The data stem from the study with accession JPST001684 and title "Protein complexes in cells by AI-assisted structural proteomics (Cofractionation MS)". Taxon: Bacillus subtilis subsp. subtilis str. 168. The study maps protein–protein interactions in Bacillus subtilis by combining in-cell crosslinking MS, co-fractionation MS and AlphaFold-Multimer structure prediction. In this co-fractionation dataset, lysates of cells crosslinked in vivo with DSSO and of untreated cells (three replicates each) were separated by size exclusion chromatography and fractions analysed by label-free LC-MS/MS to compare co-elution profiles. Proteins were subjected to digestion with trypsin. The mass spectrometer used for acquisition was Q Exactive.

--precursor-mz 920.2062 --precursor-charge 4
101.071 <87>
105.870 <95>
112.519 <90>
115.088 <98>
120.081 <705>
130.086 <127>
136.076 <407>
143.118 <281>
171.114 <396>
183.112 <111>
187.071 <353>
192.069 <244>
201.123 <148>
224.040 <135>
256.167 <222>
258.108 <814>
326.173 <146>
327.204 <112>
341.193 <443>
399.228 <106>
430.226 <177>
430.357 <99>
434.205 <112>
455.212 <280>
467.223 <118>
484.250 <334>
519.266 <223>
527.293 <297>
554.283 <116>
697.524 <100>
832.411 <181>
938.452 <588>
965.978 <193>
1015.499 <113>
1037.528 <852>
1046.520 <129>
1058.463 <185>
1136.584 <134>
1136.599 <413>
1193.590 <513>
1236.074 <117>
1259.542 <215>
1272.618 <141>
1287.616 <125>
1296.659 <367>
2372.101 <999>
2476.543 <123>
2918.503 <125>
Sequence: AALNNPEVEVVAVNDLTDAN(+0.98)M(+15.99)LAHLLQYDSVHGK
Confidence: 50%
Other possibilities: AALNNPEVEVVAVN(+0.98)DLTDANM(+15.99)LAHLLQYDSVHGK, 30%
Matched peaks (top candidate): y21 2372.10, b10 1037.53, b9 938.45, y3 341.19, b11 1136.60, Imm-Y 136.08, internal VA 171.11, y11 1296.66, internal DA 187.07, b5 484.25, y5 527.29, internal VA-CO 143.12, internal PEVE 455.21, b3 256.17, internal PEV 326.17, y9 1046.52, y1-NH3 130.09, y8++ 467.22, y22++ 1236.07, internal PEVEV 554.28, y18++ 1015.50, a2 115.09, Imm-Q 101.07